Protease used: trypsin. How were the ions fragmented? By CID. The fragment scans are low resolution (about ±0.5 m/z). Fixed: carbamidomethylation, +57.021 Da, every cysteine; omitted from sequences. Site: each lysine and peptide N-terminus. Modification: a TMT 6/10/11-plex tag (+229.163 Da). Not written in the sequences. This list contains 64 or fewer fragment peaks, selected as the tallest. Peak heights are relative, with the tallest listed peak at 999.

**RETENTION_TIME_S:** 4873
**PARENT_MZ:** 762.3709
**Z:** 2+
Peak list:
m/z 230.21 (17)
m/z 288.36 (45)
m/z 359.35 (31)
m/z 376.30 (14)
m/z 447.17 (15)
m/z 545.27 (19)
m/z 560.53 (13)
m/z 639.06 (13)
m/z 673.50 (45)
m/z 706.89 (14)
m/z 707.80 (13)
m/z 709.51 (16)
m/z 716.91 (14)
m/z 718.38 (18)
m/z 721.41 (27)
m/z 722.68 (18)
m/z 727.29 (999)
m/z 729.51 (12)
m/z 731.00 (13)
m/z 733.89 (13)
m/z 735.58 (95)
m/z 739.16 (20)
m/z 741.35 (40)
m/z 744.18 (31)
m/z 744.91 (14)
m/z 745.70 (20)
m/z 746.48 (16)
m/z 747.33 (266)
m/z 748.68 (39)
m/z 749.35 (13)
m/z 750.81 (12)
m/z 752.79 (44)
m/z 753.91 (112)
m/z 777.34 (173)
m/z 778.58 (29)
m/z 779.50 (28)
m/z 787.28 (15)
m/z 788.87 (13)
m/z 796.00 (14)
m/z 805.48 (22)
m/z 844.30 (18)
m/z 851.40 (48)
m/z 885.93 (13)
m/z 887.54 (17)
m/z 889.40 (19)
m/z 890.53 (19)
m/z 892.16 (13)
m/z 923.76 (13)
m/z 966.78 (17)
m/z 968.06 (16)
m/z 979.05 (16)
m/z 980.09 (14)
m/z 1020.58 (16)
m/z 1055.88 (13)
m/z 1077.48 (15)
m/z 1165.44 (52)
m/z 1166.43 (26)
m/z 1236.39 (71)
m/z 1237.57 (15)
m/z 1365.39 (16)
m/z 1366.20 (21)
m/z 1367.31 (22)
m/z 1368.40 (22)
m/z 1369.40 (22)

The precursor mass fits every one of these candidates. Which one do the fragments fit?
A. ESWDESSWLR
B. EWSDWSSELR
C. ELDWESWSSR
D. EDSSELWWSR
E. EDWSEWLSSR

EWSDWSSELR (B). Matches among the b and y ions: 8 for A, 11 for B, 3 for C, 5 for D and 4 for E.

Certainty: 99%
Explained peaks:
- b4, 747.33
- y6, 777.34
- b8, 1236.39
- y9, 1165.44
- y2, 288.36
- b1, 359.35
- y9 M+1, 1166.43
- b8 M+1, 1237.57